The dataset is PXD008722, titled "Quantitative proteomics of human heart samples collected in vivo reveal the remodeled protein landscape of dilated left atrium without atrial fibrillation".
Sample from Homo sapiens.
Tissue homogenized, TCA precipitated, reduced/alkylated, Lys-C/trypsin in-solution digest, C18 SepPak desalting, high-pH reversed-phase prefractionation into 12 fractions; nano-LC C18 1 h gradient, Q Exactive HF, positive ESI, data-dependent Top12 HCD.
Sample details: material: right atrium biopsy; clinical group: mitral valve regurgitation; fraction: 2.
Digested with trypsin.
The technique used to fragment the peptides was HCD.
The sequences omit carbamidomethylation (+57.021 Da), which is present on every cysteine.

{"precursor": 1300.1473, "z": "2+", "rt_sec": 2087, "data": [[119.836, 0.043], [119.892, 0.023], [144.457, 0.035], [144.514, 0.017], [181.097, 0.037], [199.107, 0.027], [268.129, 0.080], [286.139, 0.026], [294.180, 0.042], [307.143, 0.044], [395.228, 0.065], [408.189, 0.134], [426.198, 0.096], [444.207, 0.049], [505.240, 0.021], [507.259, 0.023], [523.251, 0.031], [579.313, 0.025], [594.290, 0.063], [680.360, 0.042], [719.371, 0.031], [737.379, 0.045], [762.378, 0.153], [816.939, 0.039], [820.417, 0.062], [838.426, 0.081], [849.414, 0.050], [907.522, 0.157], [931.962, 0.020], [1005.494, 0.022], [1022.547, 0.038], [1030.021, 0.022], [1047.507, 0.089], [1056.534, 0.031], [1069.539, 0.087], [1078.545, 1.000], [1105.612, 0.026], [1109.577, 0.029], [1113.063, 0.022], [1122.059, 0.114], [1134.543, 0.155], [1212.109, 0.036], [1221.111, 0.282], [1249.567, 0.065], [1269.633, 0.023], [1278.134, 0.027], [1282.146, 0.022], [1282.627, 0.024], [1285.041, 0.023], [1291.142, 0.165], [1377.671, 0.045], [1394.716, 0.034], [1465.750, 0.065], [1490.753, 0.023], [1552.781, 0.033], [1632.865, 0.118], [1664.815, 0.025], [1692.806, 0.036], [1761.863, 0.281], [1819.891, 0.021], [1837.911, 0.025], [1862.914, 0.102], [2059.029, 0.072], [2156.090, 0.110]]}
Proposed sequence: GTPTSPPVTPSSLKDSPTSPASVTCK
Conf.: 0.99
Next best: nothing close
PTMs: only the fixed ones; Calculated mass: 2598.2847 Da; Explained intensity: 83%; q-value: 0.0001; Protein match: Nascent polypeptide-associated complex subunit alpha, muscle-specific form (NACA, E9PAV3); Protein positions: 1635-1660; Order not fixed by the main ion series: G1-T2, P3-T4, P7-V8, P17-T18, P20-A21, C25-K26
Fragment ions: 1078.55 = y21++; 1221.11 = y24++; 1761.86 = y17; 1291.14 = prec-H2O++; 1134.54 = y11; 762.38 = y7; 408.19 = y3; 1122.06 = y22++; 2156.09 = y21; 1862.91 = y18; 426.20 = b5-H2O; 1047.51 = y10; 1069.54 = y21-H2O++; 838.43 = b9; 268.13 = int. PTS-H2O; 2059.03 = y20; 1465.75 = b15; 395.23 = int. PPVT; 1249.57 = y12; 594.29 = y5; 820.42 = b9-H2O; 849.41 = y8; 444.21 = b5; 737.38 = b8; 1377.67 = y13; 307.14 = y2; 294.18 = int. PPV; 181.10 = int. TP-H2O; 1212.11 = y24-H2O++; 1552.78 = b16; 719.37 = b8-H2O; 523.25 = b6-H2O; 199.11 = int. TP; 286.14 = int. PTS; 579.31 = int. PTSPPV; 1837.91 = b19; 1664.82 = y16; 1490.75 = y14; 507.26 = y4; 1030.02 = y20++; 1113.06 = y22-H2O++; 1819.89 = b19-H2O; 931.96 = y18++